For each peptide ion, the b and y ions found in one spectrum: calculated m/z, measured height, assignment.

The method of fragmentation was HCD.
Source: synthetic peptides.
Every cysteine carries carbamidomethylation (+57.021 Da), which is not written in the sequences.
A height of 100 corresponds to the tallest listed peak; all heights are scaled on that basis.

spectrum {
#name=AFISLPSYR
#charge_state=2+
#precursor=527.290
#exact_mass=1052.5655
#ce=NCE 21
mass/charge,Intensity,annotation
219.11,58,b2
318.18,2,y5 2+
332.20,22,b3
418.24,30,y7 2+
419.23,14,b4
425.21,1,y3
491.77,4,y8 2+
522.27,100,y4
532.31,12,b5
635.35,17,y5
722.38,76,y6
835.47,39,y7
}

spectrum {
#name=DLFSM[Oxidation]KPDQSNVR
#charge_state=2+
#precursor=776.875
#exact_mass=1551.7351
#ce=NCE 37
mass/charge,Intensity,annotation
175.12,12,y1
229.12,21,b2
376.19,7,b3
388.23,3,y3
408.20,4,y7 2+
472.25,7,y8 2+
475.26,5,y4
603.32,31,y5
718.35,6,y6
815.40,100,y7
943.50,18,y8
1177.56,3,y10
}

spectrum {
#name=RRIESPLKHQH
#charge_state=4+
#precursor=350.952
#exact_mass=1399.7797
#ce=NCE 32
mass/charge,Intensity,annotation
156.08,32,y1
157.11,4,b2 2+
211.10,26,y3 2+
213.65,2,b3 2+
275.15,2,y4 2+
278.17,37,b4 2+
284.14,13,y2
313.21,2,b2
321.69,100,b5 2+
331.69,2,y5 2+
370.21,19,b6 2+
373.22,2,b9 3+
380.22,2,y6 2+
421.19,24,y3
426.76,20,b7 2+
490.80,19,b8 2+
549.29,8,y4
555.34,4,b4
662.37,3,y5
739.42,3,b6
852.51,3,b7
980.60,1,b8
}